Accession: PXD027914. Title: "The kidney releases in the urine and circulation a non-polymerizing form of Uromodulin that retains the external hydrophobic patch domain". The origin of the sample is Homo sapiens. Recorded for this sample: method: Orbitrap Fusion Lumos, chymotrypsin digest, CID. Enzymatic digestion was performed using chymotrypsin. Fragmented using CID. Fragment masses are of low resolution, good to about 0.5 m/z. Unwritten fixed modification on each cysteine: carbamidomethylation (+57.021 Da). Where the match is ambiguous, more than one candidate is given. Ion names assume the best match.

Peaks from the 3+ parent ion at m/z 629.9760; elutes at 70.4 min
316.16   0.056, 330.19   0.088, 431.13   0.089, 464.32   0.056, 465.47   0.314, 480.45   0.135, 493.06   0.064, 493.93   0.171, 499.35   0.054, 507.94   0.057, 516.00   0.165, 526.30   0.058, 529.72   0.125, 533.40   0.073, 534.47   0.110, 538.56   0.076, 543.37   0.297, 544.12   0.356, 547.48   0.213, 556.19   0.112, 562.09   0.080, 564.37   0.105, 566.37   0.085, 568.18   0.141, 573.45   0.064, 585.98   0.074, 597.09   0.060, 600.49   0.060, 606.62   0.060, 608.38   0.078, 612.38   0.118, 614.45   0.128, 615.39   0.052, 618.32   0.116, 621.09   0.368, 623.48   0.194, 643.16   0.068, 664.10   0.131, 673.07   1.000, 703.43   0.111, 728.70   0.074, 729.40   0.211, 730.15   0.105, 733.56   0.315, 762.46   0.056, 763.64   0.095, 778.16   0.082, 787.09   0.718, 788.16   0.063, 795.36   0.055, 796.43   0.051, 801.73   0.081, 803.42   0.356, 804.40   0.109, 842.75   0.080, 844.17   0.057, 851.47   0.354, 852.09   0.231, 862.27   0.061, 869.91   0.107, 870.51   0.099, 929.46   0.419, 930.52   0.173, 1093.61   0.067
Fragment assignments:
m/z 803.42: y7
m/z 480.45: y8^2 +R
m/z 516.00: y9^2 +A
m/z 566.37: y10^2 +T
m/z 623.48: y11^2 +N
m/z 673.07: y12^2 +V
m/z 787.09: y14^2 +DI
m/z 851.47: y15^2 +E
m/z 568.18: y15^3
m/z 431.13: b4
m/z 544.12: b5 +I
m/z 643.16: b6 +V
m/z 929.46: b9 +NTA
m/z 465.47: b9^2
m/z 543.37: b10^2 +R
m/z 869.91: b16^2
m/z 573.45: y5-18
m/z 614.45: y11-18^2
m/z 664.10: y12-18^2
m/z 526.30: b5-18
m/z 534.47: b10-18^2
m/z 729.40: y13^2 or a7
m/z 778.16: b14^2 or y14-18^2
m/z 804.40: y7 13C
m/z 930.52: b9 13C
Top hit: DAEDIVNTARPDEKAIM [secure]
Mods: none
Bond coverage: 10 of 16
Protein: Alpha-actinin-4 (ACTN4, O43707)
Organism: Homo sapiens
Peptide ends: one end was not made by the enzyme
Order not shown by the fragments: D1-A2, P11-I16